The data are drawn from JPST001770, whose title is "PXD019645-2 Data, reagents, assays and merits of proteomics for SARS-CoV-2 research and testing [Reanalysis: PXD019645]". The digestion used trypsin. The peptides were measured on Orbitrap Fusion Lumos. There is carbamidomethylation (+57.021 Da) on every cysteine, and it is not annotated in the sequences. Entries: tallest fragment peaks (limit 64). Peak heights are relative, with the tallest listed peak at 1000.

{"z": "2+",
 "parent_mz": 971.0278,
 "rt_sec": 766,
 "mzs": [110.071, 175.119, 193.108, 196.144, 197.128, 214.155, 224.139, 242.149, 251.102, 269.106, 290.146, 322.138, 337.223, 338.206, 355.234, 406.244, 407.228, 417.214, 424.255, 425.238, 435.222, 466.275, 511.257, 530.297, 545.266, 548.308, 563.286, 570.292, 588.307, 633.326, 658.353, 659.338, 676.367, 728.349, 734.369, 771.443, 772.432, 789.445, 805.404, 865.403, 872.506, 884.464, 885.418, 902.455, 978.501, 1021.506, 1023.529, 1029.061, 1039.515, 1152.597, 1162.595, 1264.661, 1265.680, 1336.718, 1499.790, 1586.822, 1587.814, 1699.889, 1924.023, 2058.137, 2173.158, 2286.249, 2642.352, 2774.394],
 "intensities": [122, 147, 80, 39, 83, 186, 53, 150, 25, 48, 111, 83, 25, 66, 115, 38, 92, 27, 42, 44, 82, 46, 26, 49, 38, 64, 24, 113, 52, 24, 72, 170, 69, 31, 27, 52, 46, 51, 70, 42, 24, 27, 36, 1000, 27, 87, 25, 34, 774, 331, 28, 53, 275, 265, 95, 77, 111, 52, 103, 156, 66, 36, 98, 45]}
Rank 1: QLLSYALIHPATTLEDR
Confidence in the match: 0.99
Molecular formula: C87H141N23O27 | Precursor mass error: +2.2 ppm | Share of listed intensity explained: 75% | Bond coverage: 13 of 16 | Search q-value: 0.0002 | Precursor neutral mass: 1940.041 Da
Annotated peaks:
| m/z | ion |
|---|---|
| 110.07 | H immonium |
| 175.12 | y1+ |
| 214.16 | a2+ |
| 224.14 | b2-H2O+ |
| 242.15 | b2+ |
| 251.10 | SY internal |
| 290.15 | y2+ |
| 322.14 | SYA internal |
| 337.22 | b3-H2O+ |
| 338.21 | b3-NH3+ |
| 355.23 | b3+ |
| 424.26 | b4-H2O+ |
| 425.24 | b4-NH3+ |
| 435.22 | LSYA internal |
| 511.26 | y9-H2O++ |
| 588.31 | b5-NH3+ |
| 633.33 | y5+ |
| 658.35 | b6-H2O+ |
| 659.34 | b6-NH3+ |
| 676.37 | b6+ |
| 734.37 | y6+ |
| 771.44 | b7-H2O+ |
| 789.45 | b7+ |
| 805.40 | y7+ |
| 902.46 | y8+ |
| 1021.51 | y9-H2O+ |
| 1039.52 | y9+ |
| 1152.60 | y10+ |
| 1265.68 | y11+ |
| 1336.72 | y12+ |
| 1499.79 | y13+ |
| 1586.82 | y14+ |
| 1587.81 | y14+ isotope |
| 1699.89 | y15+ |